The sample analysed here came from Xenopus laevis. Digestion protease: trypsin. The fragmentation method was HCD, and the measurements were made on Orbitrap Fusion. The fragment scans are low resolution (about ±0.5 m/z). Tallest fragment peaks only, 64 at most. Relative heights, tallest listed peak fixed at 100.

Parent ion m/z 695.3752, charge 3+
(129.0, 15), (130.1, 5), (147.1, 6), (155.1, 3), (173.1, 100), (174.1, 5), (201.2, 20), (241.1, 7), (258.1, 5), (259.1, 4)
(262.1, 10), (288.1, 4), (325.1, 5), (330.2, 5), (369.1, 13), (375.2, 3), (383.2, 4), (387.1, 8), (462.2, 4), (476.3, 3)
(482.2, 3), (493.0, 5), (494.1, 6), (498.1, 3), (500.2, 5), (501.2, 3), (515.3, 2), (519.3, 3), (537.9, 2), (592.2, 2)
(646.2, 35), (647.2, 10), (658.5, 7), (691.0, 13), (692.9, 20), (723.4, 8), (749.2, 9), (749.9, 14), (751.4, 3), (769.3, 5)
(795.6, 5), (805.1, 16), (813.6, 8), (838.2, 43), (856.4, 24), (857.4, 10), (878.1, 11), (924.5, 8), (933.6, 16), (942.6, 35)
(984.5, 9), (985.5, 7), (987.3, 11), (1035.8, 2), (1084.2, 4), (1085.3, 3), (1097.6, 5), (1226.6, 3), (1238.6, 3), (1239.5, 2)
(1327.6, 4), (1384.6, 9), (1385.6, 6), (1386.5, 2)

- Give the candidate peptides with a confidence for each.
  1) SIEEQLGTEIKPIPSSIDK (confident, 99%)

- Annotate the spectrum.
  y1-18 = 129.0 | y1 = 147.1 | a2 = 173.1 | b2 = 201.2 | y2 = 262.1 | b3 = 330.2 | y3 = 375.2 | y4 = 462.2 | y6 = 646.2 | y6 13C = 647.2 | y13^2 = 692.9 | y14^2 = 749.9 | y15^2 = 813.6 | y8 = 856.4 | y8 13C = 857.4 | y16^2 = 878.1 | y17-18^2 = 933.6 | y17^2 = 942.6 | y9 = 984.5 | y9 13C = 985.5 | b9 = 987.3 | y10 = 1097.6 | y11 = 1226.6 | y12 = 1327.6 | y13 = 1384.6 | y13 13C = 1385.6